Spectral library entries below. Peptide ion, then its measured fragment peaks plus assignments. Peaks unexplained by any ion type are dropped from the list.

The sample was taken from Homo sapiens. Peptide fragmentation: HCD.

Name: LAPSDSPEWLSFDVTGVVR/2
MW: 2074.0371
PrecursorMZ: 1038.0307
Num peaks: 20
157.134 36 a2
159.092 27 Imm-W
175.120 48 y1
185.092 28 int PS
282.109 41 int PSD-H2O
300.119 184 int PSD
387.152 194 int PSDS
531.320 45 y5
613.251 64 int PSDSPE
630.396 139 y6
752.894 78 y13++
796.418 44 y14++
892.489 68 y8
937.465 128 y17-NH3++
945.967 539 y17++
946.468 999 y17++ iso1
979.521 452 y9
1092.614 244 y10
1278.681 70 y11
1504.798 420 y13
P(correct): 0.99

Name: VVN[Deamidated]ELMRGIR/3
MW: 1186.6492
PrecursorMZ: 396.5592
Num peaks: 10
171.150 298 a2
175.120 72 y1
199.145 46 b2
308.175 38 y5-NH3++
316.687 298 y5++
437.753 460 y7++
495.265 999 y8++
544.802 365 y9++
615.340 173 y5-NH3
857.464 50 y7-NH3
P(correct): 0.99

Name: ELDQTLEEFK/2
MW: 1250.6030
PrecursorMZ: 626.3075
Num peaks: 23
120.081 532 Imm-F
129.102 357 y1-H2O
130.086 220 y1-NH3
147.113 471 y1
215.139 999 a2
225.123 295 b2-H2O
229.118 73 int LD
243.134 200 b2
244.093 214 int DQ
294.180 495 y2
340.151 321 b3-H2O
357.178 174 int LDQ
405.213 224 y3-H2O
423.226 294 y3
438.728 155 y7-H2O++
496.734 68 y8-NH3++
552.264 531 y4
569.259 91 b5-H2O
665.349 532 y5
766.397 877 y6
877.428 320 y7-NH3
894.458 233 y7
1009.482 705 y8
P(correct): 0.99